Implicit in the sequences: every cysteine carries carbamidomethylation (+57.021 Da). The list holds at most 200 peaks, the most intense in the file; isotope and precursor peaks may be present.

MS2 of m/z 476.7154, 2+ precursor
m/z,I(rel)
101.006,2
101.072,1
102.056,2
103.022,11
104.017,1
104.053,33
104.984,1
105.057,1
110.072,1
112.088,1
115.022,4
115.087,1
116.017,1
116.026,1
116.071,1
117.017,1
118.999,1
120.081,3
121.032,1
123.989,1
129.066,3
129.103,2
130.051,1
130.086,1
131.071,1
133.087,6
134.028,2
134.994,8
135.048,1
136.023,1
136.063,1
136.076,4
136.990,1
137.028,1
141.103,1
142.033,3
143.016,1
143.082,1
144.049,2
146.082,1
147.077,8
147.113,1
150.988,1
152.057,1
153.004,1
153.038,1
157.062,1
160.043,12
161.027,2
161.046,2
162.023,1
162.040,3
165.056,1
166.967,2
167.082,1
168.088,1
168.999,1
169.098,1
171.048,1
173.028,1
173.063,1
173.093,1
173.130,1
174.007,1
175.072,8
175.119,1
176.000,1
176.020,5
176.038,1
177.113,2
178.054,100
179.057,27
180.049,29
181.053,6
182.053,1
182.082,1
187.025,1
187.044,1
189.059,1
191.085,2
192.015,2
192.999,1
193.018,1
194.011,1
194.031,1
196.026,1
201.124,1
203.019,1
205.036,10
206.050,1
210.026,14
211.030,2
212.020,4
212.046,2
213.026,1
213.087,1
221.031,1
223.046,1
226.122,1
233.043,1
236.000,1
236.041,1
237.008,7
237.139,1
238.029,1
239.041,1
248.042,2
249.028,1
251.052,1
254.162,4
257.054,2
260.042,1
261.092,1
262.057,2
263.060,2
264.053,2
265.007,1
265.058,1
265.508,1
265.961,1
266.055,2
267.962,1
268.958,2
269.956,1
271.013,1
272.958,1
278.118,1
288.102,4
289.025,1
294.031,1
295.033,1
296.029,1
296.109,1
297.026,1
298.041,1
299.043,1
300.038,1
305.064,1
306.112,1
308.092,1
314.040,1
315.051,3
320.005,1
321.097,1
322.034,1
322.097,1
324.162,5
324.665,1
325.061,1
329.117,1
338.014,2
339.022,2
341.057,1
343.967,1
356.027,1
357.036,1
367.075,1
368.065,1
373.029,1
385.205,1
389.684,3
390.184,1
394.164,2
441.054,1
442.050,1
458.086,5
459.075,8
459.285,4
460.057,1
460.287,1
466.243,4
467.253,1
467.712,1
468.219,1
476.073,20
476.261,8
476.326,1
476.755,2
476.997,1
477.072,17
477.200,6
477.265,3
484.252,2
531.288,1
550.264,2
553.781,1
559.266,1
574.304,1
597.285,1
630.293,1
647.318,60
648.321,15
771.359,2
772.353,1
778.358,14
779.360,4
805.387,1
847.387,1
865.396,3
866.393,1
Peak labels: y_1 +Y 182.082; y_3 +PD 394.164; y_4 +R 550.264; y_5 +P 647.318; y_5^2 324.162; y_6 +M 778.358; y_6^2 389.684; y_7 +S 865.396; b_2 +SS 175.072; b_3 +M 306.112; b_5 +PR 559.266; y_5-17 630.293; y_7-18 847.387; b_2-18 157.062; b_3-18 288.102; a_2 147.077; a_3 278.118; p-18^2 467.712; internal MPR 385.205; internal PRPD 466.243; immonium M 104.053; immonium R-17 112.088; immonium Y 136.076; immonium M M+1 105.057; y_5^2 M+1 324.665; y_6^2 M+1 390.184; y_5 M+1 648.321; y_6 M+1 779.360; y_7 M+1 866.393
Best hit: SSMPRPDY
Match confidence: near certain, 99%
Modifications: none
Mass error: +4.4 ppm
Protein: Mucin-13 (MUC13, Q9H3R2)
Protein positions: 505-512
Species: Homo sapiens
Observed mass: 951.416 Da
Residues the ladder does not order: P6-D7

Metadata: The sample was sourced from Homo sapiens. Human ileum-derived organoids with doxycycline-inducible NEUROG3 were differentiated into enteroendocrine cells to study prohormone processing. CRISPR-Cas9 knockouts of hormone-processing proteases (PCSK1, PCSK2, PCSK1/PCSK2, CPE, CPB1 and others) were compared with parental and wild-type sibling clones by peptidomics of intracellular lysates and stimulated secretomes, in technical triplicates. The proteins were cleaved with trypsin. For these measurements the instrument was Orbitrap Exploris 480.